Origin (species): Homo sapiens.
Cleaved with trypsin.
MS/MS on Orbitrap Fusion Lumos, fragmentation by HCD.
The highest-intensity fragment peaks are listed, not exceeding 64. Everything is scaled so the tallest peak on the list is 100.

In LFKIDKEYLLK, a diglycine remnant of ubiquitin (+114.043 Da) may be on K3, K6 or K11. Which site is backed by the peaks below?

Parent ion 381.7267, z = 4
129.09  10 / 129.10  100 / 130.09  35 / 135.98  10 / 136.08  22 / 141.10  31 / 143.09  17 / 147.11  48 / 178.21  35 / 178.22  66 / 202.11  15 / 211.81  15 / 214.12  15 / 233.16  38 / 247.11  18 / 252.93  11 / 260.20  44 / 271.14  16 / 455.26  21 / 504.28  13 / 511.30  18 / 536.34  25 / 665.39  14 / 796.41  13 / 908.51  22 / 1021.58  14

The assignment to K3 agrees with y8++ at 511.30, y7 at 908.51 and y8 at 1021.58, while the assignment to K6 does not. What is seen for y1 at 147.11, y2 at 260.20 and y4 at 536.34 fits K3 and does not fit K11. With the modification at K3, the peptide reads LFK[+114.0429]IDKEYLLK.

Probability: 95%
Peak identities:
129.10 y1-H2O
130.09 y1-NH3
136.08 Imm-Y
147.11 y1
233.16 a2
260.20 y2
511.30 y8++
536.34 y4
665.39 y5
908.51 y7
1021.58 y8